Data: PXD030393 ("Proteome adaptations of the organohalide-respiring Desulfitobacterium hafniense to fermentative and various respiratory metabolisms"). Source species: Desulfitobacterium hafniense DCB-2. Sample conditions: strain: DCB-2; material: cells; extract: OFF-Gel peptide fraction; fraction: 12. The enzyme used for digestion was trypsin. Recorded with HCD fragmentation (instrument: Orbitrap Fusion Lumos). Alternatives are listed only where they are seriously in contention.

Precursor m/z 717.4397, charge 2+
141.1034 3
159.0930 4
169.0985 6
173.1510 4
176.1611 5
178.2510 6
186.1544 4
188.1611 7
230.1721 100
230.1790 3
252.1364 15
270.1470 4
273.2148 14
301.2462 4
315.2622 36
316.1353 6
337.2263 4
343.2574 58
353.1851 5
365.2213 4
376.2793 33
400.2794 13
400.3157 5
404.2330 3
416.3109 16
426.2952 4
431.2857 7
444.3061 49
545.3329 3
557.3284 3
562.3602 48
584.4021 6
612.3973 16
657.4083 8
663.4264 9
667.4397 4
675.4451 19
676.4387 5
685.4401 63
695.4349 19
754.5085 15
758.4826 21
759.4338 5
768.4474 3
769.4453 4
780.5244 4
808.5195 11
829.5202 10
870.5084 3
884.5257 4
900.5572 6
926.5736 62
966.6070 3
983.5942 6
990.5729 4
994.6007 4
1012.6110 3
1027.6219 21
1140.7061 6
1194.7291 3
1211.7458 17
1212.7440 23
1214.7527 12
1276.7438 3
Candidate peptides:
  (tmt)-LTPAM(ox)IWK(tmt) (prob. 0.99)
Mods: a TMT 6/10/11-plex tag on the N-terminus, oxidation on M5 and a TMT 6/10/11-plex tag on K8 | Chemical formula: C62[13C]8H114N12[15N]2O15S | Calculated monoisotopic mass: 1432.8518 Da | Matched intensity: 73% | Cleavages seen: 6 of 7 | From protein: Type I-B CRISPR-associated protein Cas8b/Csh1 (Dhaf_3939, B8FSG5) | Residues: 595-602 | Measured neutral mass: 1432.865 Da | Residues whose order the peaks leave open: P3-A4
Interpreted peaks:
159.09 → W immonium
230.17 → whole tag
252.14 → internal TPA-H2O
270.15 → internal TPA
315.26 → a1
316.14 → internal PAM(ox)
343.26 → b1
376.28 → y1
416.31 → a2
426.30 → b2-H2O
444.31 → b2
545.33 → y2-NH3
562.36 → y2
584.40 → a4
612.40 → b4
675.45 → y3
685.44 → precursor-CH4SO++
695.43 → b5-CH4SO
758.48 → y4-CH4SO
759.43 → b5
808.52 → b6-CH4SO
829.52 → y5-CH4SO
926.57 → y6-CH4SO
990.57 → y6
994.60 → b7-CH4SO
1027.62 → y7-CH4SO